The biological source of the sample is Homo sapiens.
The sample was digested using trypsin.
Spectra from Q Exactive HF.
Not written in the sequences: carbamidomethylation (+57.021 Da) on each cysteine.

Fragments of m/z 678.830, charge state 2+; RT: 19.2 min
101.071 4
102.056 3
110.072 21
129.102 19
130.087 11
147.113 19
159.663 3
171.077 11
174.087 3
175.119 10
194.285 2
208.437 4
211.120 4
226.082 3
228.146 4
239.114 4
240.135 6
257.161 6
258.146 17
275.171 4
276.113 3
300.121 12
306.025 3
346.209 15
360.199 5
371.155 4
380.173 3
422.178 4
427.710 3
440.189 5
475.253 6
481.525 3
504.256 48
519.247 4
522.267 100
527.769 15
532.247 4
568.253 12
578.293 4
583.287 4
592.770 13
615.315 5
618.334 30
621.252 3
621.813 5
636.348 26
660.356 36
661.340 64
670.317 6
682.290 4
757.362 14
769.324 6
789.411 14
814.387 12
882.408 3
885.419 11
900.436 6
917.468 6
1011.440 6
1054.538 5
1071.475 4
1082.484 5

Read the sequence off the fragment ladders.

With m/z 678.830 and charge 2+, the precursor has a neutral mass of 1355.645 Da.

y ions, from the C-terminus, starting at water plus a proton (19.018):
y1 147.113: +128.095 = K
y2 275.171: +128.058 = Q
y3 346.209: +71.038 = A
y4 475.253: +129.044 = E
y ion 789.411: +314.158 = a gap that may be K + W (this step gives no order)
y ion 917.468: +128.057 = Q
y ion 1054.538: +137.070 = H
Subtract the last y ion from the whole peptide (MH+): 302.11 = an unread stretch

The b ladder begins at 1.007 (a proton) and is read from the N-terminus:
b ion 440.189: +439.182 = an unread stretch
b ion 568.253: +128.064 = Q
b ion 682.290: +114.037 = N
b ion 769.324: +87.034 = S
b ion 882.408: +113.084 = L/I
b ion 1011.440: +129.032 = E
b ion 1082.484: +71.044 = A
Step from the last b ion to MH+ less water: 256.16 = a gap that may be K + Q (this step gives no order)

Together the steps give <302.11>HQNSLEAQK, with each open stretch written as its mass. I and L are not distinguished.

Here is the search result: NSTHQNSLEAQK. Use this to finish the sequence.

302.11 Da is NST, whose residues add up to 302.123.
The peptide's calculated mass is 1355.643 Da.

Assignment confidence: almost certain
Explained peaks: 101.071 (immonium Q); 102.056 (immonium E); 110.072 (immonium H); 129.102 (y1-H2O); 130.087 (y1-NH3); 147.113 (y1); 174.087 (a2); 257.161 (y2-H2O); 258.146 (y2-NH3); 275.171 (y2); 346.209 (y3); 422.178 (b4-H2O); 440.189 (b4); 475.253 (y4); 519.247 (y9-NH3 2+); 527.769 (y9 2+); 568.253 (b5); 578.293 (y10 2+); 621.813 (y11 2+); 670.317 (precursor-NH3 2+); 682.290 (b6); 769.324 (b7); 789.411 (y7); 882.408 (b8); 900.436 (y8-NH3); 917.468 (y8); 1011.440 (b9); 1054.538 (y9); 1082.484 (b10)